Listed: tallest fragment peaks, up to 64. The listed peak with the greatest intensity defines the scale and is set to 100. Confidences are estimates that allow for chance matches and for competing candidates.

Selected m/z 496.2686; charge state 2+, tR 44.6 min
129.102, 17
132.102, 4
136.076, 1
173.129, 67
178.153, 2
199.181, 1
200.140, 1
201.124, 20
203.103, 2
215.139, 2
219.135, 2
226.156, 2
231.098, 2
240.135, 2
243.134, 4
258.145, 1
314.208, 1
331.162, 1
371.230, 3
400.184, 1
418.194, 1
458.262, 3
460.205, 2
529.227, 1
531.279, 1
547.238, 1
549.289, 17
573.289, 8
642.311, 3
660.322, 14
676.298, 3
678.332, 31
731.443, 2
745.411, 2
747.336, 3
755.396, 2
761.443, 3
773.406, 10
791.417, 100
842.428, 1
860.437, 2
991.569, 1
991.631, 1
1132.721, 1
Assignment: SIIEKSDSL (low); IEKSDSLSL (low)
Measured neutral mass: 990.523 Da
Matched peaks, taking the likeliest candidate:
ion	m/z
y7	791.417
a2	173.129
y6	678.332
b2	201.124
y5	549.289
y6-18	660.322
b7	773.406
int IE	243.134
y1	132.102
int IEK	371.230
int IEKS	458.262
int EK-18	240.135
b8	860.437
b7-18	755.396
y2	219.135
int IE-28	215.139
int EKSD	460.205
a7	745.411
int KSDS	418.194
b8-18	842.428
b3	314.208
int KSD	331.162
y5-18	531.279
int EK	258.145

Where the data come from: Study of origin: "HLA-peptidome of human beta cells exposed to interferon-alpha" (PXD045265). Sample from Homo sapiens. Sample conditions: strain: ECN90 beta-cell line; material: pancreatic beta cells; treatment: interferon-alpha; fraction: odd HPLC fractions pool. Protease: none. The mass spectrometer was Q Exactive HF.